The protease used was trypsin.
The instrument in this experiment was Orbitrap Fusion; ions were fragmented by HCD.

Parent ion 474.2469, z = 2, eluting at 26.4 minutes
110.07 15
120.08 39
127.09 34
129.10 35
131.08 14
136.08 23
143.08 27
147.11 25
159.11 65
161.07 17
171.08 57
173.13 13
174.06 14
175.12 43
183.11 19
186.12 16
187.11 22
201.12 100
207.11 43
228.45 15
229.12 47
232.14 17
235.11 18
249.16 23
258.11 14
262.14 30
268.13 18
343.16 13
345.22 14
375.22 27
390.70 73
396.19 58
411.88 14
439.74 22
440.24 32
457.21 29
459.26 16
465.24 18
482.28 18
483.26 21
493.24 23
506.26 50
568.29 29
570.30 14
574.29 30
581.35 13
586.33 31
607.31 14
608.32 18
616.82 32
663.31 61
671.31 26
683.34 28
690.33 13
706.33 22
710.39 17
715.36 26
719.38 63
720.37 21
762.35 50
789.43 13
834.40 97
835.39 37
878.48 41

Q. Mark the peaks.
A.
147.11 y1
262.14 y2
375.22 y3
506.26 y4
719.38 y6
834.40 y7
229.12 b2
343.16 b3
129.10 y1-H2O
201.12 a2
465.24 precursor-H2O++

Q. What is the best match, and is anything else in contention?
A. LDNVMLDK (0.99)

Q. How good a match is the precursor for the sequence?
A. The m/z calculates to 474.2470, so the error is -0.1 ppm.

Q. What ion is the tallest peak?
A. You are looking at a2 at m/z 201.12, which corresponds to the first 2 residues (LD), charge 1+, minus CO.

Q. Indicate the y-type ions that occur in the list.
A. y1, y2, y3, y4, y6 and y7.

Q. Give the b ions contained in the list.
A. b2 and b3.